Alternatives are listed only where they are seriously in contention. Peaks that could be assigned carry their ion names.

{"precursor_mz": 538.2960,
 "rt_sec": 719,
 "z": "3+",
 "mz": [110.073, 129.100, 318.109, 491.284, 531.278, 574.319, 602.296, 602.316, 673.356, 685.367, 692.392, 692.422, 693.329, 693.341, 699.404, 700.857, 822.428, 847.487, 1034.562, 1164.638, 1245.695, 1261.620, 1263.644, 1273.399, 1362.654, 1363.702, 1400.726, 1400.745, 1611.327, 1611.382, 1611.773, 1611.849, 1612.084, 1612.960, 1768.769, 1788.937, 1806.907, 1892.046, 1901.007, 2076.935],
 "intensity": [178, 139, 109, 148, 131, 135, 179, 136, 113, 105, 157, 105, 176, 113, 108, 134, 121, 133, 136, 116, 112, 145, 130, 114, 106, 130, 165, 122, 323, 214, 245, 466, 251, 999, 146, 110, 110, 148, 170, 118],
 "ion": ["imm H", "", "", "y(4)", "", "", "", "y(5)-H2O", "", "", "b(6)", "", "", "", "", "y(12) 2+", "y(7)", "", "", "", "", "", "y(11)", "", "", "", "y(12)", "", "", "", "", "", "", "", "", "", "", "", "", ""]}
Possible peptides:
1. VLHVWGVTTEKSKE | 90%
Modified residues: none
Formula: C73H117N19O22
Calculated monoisotopic mass: 1611.8621 Da
Error: +2.5 ppm
Organism: Homo sapiens
Precursor neutral mass: 1611.866 Da
Order not fixed by the main ion series: V1-L2, V4-G6, T8-E10, K11-E14

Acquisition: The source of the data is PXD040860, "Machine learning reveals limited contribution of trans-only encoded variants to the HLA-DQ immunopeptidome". The sample material stems from Homo sapiens. Conditions of this sample: run type: fraction series; strain: IHW09052; material: HLA-homozygous B lymphoblastoid cells; medium: RPMI with 15% fetal bovine serum and sodium pyruvate; extract: HLA-DQ-bound peptides (SPVL3 antibody affinity eluate); fraction: RP-HPLC fraction 20. These peptides were analyzed without prior protease digestion. Acquisition instrument: TripleTOF 5600.